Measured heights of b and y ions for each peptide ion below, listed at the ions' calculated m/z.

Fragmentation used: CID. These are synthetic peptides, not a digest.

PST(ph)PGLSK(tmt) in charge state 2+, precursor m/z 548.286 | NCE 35
mz=185.0921; height=30; id=b2
mz=366.1061; height=999; id=b3
mz=376.2757; height=430; id=y1
mz=456.2437; height=40; id=y6++
mz=463.1588; height=280; id=b4
mz=499.7597; height=709; id=y7++
mz=520.1803; height=230; id=b5
mz=576.3918; height=90; id=y3
mz=633.2643; height=80; id=b6
mz=720.2964; height=90; id=b7
mz=730.4661; height=929; id=y5
mz=911.4800; height=60; id=y6
mz=998.5121; height=20; id=y7

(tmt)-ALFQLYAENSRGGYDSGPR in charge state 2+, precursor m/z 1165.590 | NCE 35
mz=414.2914; height=54; id=b2
mz=416.2252; height=726; id=y4
mz=561.3598; height=73; id=b3
mz=689.4184; height=145; id=b4
mz=751.3369; height=36; id=y7
mz=790.4252; height=36; id=b12++
mz=802.5024; height=145; id=b5
mz=808.3584; height=127; id=y8
mz=900.4675; height=18; id=b14++
mz=957.9810; height=36; id=b15++
mz=958.9479; height=182; id=y17++
mz=965.5658; height=127; id=b6
mz=1001.4970; height=54; id=b16++
mz=1030.0078; height=36; id=b17++
mz=1036.6029; height=91; id=b7
mz=1051.4916; height=36; id=y10
mz=1078.5342; height=91; id=b18++
mz=1279.6884; height=36; id=b9
mz=1366.7205; height=18; id=b10
mz=1522.8215; height=54; id=b11
mz=1799.9279; height=18; id=b14
mz=1914.9547; height=381; id=b15
mz=1916.8885; height=999; id=y17

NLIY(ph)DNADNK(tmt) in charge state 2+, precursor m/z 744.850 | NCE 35
mz=228.1343; height=50; id=b2
mz=341.2183; height=280; id=b3
mz=376.2757; height=999; id=y1
mz=395.7165; height=10; id=y5++
mz=453.2299; height=50; id=y6++
mz=490.3187; height=759; id=y2
mz=574.7448; height=120; id=y7++
mz=584.2480; height=230; id=b4
mz=605.3456; height=480; id=y3
mz=631.2868; height=649; id=y8++
mz=676.3827; height=270; id=y4
mz=687.8289; height=679; id=y9++
mz=699.2750; height=509; id=b5
mz=790.4257; height=280; id=y5
mz=813.3179; height=120; id=b6
mz=884.3550; height=140; id=b7
mz=905.4526; height=430; id=y6
mz=999.3819; height=220; id=b8
mz=1113.4248; height=240; id=b9
mz=1148.4823; height=899; id=y7
mz=1261.5663; height=180; id=y8

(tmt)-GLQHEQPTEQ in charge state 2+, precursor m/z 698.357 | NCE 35
mz=276.1190; height=20; id=y2
mz=287.1917; height=10; id=b1
mz=377.1667; height=20; id=y3
mz=397.7216; height=10; id=b5++
mz=400.2757; height=20; id=b2
mz=461.7508; height=190; id=b6++
mz=474.2195; height=559; id=y4
mz=498.7227; height=10; id=y8++
mz=510.2772; height=30; id=b7++
mz=528.3343; height=80; id=b3
mz=555.2647; height=10; id=y9++
mz=560.8011; height=90; id=b8++
mz=602.2780; height=100; id=y5
mz=625.3223; height=709; id=b9++
mz=665.3932; height=130; id=b4
mz=731.3206; height=10; id=y6
mz=794.4358; height=220; id=b5
mz=868.3795; height=50; id=y7
mz=922.4944; height=999; id=b6
mz=1120.5948; height=20; id=b8
mz=1249.6375; height=30; id=b9

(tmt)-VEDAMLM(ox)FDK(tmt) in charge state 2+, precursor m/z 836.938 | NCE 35
mz=329.2386; height=30; id=b1
mz=376.2757; height=340; id=y1
mz=458.2812; height=120; id=b2
mz=491.3027; height=40; id=y2
mz=550.7877; height=10; id=y7++
mz=573.3082; height=999; id=b3
mz=608.3012; height=20; id=y8++
mz=638.3711; height=50; id=y3
mz=644.3453; height=50; id=b4
mz=672.8225; height=30; id=y9++
mz=775.3857; height=120; id=b5
mz=785.4065; height=50; id=y4
mz=888.4698; height=100; id=b6
mz=898.4905; height=50; id=y5
mz=1029.5310; height=30; id=y6
mz=1035.5052; height=40; id=b7
mz=1100.5681; height=240; id=y7
mz=1182.5736; height=10; id=b8
mz=1215.5951; height=60; id=y8
mz=1297.6006; height=260; id=b9
mz=1344.6377; height=50; id=y9

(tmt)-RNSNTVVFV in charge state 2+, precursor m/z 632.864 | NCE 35
mz=265.1547; height=110; id=y2
mz=351.1982; height=10; id=b4++
mz=401.7221; height=130; id=b5++
mz=451.2563; height=380; id=b6++
mz=500.3142; height=859; id=b2
mz=574.3247; height=999; id=b8++
mz=587.3463; height=10; id=b3
mz=701.3892; height=20; id=b4
mz=802.4369; height=30; id=b5
mz=901.5053; height=190; id=b6
mz=1000.5737; height=290; id=b7
mz=1147.6421; height=10; id=b8